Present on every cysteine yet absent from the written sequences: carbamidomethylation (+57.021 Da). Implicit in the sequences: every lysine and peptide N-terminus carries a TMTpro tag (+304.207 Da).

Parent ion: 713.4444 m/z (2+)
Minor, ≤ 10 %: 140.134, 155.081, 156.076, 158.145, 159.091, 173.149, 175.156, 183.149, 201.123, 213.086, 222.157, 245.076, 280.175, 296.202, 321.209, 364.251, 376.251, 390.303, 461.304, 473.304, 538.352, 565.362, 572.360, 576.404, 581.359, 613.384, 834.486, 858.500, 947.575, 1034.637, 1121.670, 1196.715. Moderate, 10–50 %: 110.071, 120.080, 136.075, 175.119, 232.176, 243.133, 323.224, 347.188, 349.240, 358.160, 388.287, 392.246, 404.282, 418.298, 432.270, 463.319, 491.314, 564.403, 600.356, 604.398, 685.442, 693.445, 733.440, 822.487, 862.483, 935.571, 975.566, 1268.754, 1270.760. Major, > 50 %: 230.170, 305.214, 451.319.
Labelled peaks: 451.319 is y1 | 564.403 is y2 | 693.445 is y3 | 822.487 is y4 | 935.571 is y5 | 1034.637 is y6 | 392.246 is b1 | 491.314 is b2 | 604.398 is b3 | 733.440 is b4 | 862.483 is b5 | 975.566 is b6 | 473.304 is b2-H2O | 364.251 is a1 | 463.319 is a2 | 576.404 is a3 | 834.486 is a5 | 947.575 is a6 | 305.214 is intact tag
Best hit: SVLEEIK (50%); else SVLEELK (50%)
Mass alone cannot separate the I and L versions.

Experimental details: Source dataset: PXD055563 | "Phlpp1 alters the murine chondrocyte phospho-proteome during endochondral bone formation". Sample origin: Mus musculus. The sample: material: chondrocytes; extract: total protein (unenriched); fraction: 04. For digestion, trypsin was used. Acquisition was done on Orbitrap Fusion Lumos.